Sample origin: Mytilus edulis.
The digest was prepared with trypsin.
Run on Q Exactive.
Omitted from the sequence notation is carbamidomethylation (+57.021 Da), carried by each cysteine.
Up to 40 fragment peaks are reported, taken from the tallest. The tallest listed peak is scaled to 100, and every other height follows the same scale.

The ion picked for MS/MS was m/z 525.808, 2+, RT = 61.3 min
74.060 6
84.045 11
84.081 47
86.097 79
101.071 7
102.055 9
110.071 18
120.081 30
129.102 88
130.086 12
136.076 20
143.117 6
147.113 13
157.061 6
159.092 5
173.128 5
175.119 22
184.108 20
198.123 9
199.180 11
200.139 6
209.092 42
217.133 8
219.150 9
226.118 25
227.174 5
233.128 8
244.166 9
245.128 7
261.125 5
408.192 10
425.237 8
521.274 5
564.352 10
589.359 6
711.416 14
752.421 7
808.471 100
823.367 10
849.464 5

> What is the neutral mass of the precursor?
It comes to 1049.601 Da, via (m/z − 1.00728) × 2.

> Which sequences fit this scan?
1) NKPFYLLR - 0.98

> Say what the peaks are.
175.119 [y1] | 564.352 [y4] | 711.416 [y5] | 808.471 [y6] | 226.118 [b2-NH3] | 199.180 [int. LL-CO] | 217.133 [int. PF-CO] | 227.174 [int. LL] | 245.128 [int. PF] | 408.192 [int. PFY] | 521.274 [int. PFYL] | 84.081 [K-NH3 immonium] | 86.097 [L/I immonium] | 120.081 [F immonium] | 136.076 [Y immonium]

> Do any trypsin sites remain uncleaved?
There are none.

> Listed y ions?
y1, y4, y5 and y6.

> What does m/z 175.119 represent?
The peak at m/z 175.119 belongs to y1, i.e. the last residue (R), charge 1+.

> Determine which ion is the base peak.
m/z 808.471 is identified as y6, representing the last 6 residues (PFYLLR), charge 1+.